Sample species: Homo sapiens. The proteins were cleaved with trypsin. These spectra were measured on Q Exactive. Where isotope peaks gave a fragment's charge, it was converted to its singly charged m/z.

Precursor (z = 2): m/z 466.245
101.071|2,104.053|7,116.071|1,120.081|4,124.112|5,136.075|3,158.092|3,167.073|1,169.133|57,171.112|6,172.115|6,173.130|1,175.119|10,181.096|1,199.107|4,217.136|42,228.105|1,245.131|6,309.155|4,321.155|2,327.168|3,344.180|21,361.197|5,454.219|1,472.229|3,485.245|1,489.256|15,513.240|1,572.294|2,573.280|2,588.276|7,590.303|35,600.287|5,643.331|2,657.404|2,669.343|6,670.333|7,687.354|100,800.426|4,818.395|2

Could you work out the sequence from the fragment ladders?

The 2+ precursor at m/z 466.245 corresponds to a neutral mass of 930.475 Da.

From the C-terminus, the y series, with water plus one proton (19.018) as its origin:
y1 175.119: +156.101 = R
y2 361.197: +186.078 = W
y3 489.256: +128.059 = Q
y4 590.303: +101.047 = T
y5 687.354: +97.051 = P
y6 818.395: +131.041 = M
What is left from the last y ion to MH+: 113.09 = L/I

LMPTQWR matches; calculated mass 930.475 Da. The masses do not tell L from I, so that choice is not read from the ladders.

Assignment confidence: confident
Peak annotations: 101.07 imm Q, 104.05 imm M, 158.09 y1-NH3, 171.11 int. PT-CO, 175.12 y1, 181.10 int. PT-H2O, 199.11 int. PT, 217.14 a2, 245.13 b2, 309.16 int. PTQ-H2O, 327.17 int. PTQ, 344.18 y5²⁺, 361.20 y2, 472.23 y3-NH3, 489.26 y3, 572.29 y4-H2O, 573.28 y4-NH3, 590.30 y4, 669.34 y5-H2O, 670.33 y5-NH3, 687.35 y5, 818.40 y6